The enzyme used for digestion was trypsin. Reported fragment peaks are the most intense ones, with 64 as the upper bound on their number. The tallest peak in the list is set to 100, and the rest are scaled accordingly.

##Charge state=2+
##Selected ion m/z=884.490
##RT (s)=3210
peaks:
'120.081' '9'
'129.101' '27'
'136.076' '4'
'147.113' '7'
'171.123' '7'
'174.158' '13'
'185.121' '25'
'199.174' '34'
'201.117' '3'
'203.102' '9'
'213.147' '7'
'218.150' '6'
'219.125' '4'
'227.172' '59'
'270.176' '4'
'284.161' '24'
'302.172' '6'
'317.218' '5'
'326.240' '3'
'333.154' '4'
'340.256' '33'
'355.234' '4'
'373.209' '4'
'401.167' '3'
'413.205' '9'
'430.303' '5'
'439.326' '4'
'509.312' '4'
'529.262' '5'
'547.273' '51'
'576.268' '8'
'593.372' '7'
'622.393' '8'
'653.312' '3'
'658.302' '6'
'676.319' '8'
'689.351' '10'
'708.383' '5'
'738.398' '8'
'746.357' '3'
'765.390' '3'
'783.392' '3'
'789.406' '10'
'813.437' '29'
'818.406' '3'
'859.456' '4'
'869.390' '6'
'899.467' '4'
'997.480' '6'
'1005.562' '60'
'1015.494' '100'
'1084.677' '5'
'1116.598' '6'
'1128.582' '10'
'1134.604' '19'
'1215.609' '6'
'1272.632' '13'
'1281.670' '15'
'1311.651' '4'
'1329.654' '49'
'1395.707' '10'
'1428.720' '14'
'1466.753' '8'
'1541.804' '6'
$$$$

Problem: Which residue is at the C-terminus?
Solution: Lysine (K).

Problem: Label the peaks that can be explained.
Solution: 147.113 y1 +K; 547.273 y5; 676.319 y6 +E; 789.406 y7 +L; 1015.494 y9 +PE; 1128.582 y10 +I; 1215.609 y11 +S; 1272.632 y12 +G; 1329.654 y13 +G; 1428.720 y14 +V; 1541.804 y15 +L; 227.172 b2 +II; 340.256 b3 +L; 439.326 b4 +V; 129.101 y1-H2O; 529.262 y5-H2O; 658.302 y6-H2O; 997.480 y9-H2O; 1311.651 y13-H2O; 622.393 b7-H2O; 401.167 internal PTSD

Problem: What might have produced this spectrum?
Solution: IILVGGSIPELEPTSDK
Confidence: 99%

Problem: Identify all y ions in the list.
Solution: y1, y5, y6, y7, y9, y10, y11, y12, y13, y14 and y15.